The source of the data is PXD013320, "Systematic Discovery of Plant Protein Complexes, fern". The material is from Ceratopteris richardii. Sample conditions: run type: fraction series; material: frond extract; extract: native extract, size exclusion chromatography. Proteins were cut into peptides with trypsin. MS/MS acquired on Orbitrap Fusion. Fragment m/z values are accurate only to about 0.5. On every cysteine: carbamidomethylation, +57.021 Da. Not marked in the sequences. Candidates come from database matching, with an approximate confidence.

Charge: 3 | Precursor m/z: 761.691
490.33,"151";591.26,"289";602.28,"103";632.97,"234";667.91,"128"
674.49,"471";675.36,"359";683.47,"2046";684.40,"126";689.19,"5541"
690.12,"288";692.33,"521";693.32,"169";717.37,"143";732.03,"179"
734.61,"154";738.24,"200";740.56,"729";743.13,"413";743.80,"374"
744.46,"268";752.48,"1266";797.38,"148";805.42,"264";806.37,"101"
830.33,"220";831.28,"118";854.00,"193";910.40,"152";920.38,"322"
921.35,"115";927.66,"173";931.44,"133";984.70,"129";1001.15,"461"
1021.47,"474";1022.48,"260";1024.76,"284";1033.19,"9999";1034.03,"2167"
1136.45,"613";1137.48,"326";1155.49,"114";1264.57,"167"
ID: AM[+15.9949]PNM[+15.9949]LMLRPADGNETAGAYK
Probability: 0.80
Not ruled out: AM[+15.9949]PNMLM[+15.9949]LRPADGNETAGAYK (prob. 0.10)
Too few site-determining ions to place the modification firmly.
Protein's organism: Ceratopteris richardii
Marked peaks, taking the likeliest candidate:
490.33,"151" ?;591.26,"289" ?;602.28,"103" ?;632.97,"234" ?;667.91,"128" ?
674.49,"471" ?;675.36,"359" ?;683.47,"2046" y19-NH3 3+ or y19-H2O 3+;684.40,"126" ?;689.19,"5541" y19 3+
690.12,"288" ?;692.33,"521" ?;693.32,"169" ?;717.37,"143" ?;732.03,"179" ?
734.61,"154" ?;738.24,"200" y20 3+;740.56,"729" ?;743.13,"413" ?;743.80,"374" ?
744.46,"268" ?;752.48,"1266" ?;797.38,"148" ?;805.42,"264" ?;806.37,"101" ?
830.33,"220" ?;831.28,"118" ?;854.00,"193" ?;910.40,"152" ?;920.38,"322" ?
921.35,"115" ?;927.66,"173" ?;931.44,"133" ?;984.70,"129" ?;1001.15,"461" ?
1021.47,"474" ?;1022.48,"260" ?;1024.76,"284" ?;1033.19,"9999" y19 2+;1034.03,"2167" ?
1136.45,"613" ?;1137.48,"326" ?;1155.49,"114" ?;1264.57,"167" ?